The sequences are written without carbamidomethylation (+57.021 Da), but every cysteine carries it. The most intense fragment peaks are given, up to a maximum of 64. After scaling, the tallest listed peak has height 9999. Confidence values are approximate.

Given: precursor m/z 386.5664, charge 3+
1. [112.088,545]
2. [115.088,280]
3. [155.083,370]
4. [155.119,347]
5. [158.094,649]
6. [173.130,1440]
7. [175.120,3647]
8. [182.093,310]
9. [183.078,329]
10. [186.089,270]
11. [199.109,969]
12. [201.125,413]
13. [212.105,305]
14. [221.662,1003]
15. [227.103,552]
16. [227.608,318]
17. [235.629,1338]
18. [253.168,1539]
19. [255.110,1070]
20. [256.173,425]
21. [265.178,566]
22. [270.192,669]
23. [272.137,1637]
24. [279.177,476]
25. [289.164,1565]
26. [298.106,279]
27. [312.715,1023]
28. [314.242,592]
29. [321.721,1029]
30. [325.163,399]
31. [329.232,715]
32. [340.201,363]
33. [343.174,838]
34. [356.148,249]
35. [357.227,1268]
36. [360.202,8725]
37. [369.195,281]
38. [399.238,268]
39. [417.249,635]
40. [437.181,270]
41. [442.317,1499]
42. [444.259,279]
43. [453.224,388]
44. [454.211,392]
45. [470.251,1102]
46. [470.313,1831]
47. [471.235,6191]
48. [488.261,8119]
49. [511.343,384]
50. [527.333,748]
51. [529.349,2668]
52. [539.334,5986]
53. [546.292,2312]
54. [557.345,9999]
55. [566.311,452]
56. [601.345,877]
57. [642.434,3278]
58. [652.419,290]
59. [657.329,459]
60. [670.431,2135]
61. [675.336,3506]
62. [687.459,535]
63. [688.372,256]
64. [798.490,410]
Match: LRSLSLQANR
Certainty: near certain, 99%
Could also be: n/a
Theoretical neutral mass: 1156.6677 Da
Precursor mass error: +8.4 ppm
Intensity explained: 76%
Backbone bonds with an ion: 8 of 9
Measured neutral mass: 1156.677 Da
Matched peaks: 175.12 = y1, 289.16 = y2, 360.20 = y3, 488.26 = y4, 601.35 = y5, 688.37 = y6, 270.19 = b2, 357.23 = b3, 470.31 = b4, 557.35 = b5, 279.18 = b5 2+, 670.43 = b6, 798.49 = b7, 158.09 = y1-NH3, 272.14 = y2-NH3, 343.17 = y3-NH3, 470.25 = y4-H2O, 471.24 = y4-NH3, 253.17 = b2-NH3, 340.20 = b3-NH3, 539.33 = b5-H2O, 652.42 = b6-H2O, 329.23 = a3, 442.32 = a4, 529.35 = a5, 642.43 = a6, 173.13 = int(SL-CO), 186.09 = int(AN), 201.13 = int(SL), 444.26 = int(RSLS), 112.09 = immonium R-NH3

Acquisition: The sample originates from Homo sapiens. The proteins were cleaved with trypsin. The peptide ions were fragmented by HCD.